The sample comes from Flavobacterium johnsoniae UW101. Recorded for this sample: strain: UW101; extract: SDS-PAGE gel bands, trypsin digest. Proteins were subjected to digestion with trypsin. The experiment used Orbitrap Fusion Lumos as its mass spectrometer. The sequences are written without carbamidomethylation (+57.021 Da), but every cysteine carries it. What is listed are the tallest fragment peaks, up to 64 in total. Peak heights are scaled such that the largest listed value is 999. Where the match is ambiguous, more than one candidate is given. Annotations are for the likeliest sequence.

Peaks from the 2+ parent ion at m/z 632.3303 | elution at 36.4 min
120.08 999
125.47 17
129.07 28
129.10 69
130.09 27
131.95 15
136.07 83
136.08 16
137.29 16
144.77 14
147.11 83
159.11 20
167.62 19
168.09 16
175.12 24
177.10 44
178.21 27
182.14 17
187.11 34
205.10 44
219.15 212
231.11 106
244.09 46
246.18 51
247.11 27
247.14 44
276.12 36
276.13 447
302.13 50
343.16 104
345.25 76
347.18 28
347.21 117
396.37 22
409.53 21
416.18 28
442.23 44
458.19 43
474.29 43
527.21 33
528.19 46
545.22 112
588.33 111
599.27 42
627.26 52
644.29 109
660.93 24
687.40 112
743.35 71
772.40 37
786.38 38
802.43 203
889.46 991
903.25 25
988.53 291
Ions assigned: imm. F at 120.08 | y8 at 889.46 | b3 at 276.13 | y9 at 988.53 | int(FV-CO) at 219.15 | y7 at 802.43 | y6 at 687.40 | y5 at 588.33 | int(VNE) at 343.16 | y1 at 147.11 | y3 at 345.25 | y1-H2O at 129.10 | y2 at 246.18 | int(VSD) at 302.13 | int(NE) at 244.09 | int(FV) at 247.14 | int(VNEV) at 442.23 | int(GF) at 205.10 | int(GF-CO) at 177.10 | int(DVNE) at 458.19 | y4 at 474.29 | int(VS) at 187.11 | b2 at 129.07 | int(SDVN) at 416.18 | y1-NH3 at 130.09 | int(VS-CO) at 159.11
Likeliest peptide: AGFVSDVNEVVK (very high)
Modifications: none | Chemical formula: C56H90N14O19 | Monoisotopic mass: 1262.6507 Da | Mass error: -3.7 ppm | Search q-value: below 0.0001 | From protein: RNA binding S1 domain protein (Fjoh_1021, A5FL63) | Taxon: Flavobacterium johnsoniae | Neutral mass: 1262.646 Da | Residues whose order the peaks leave open: A1-G2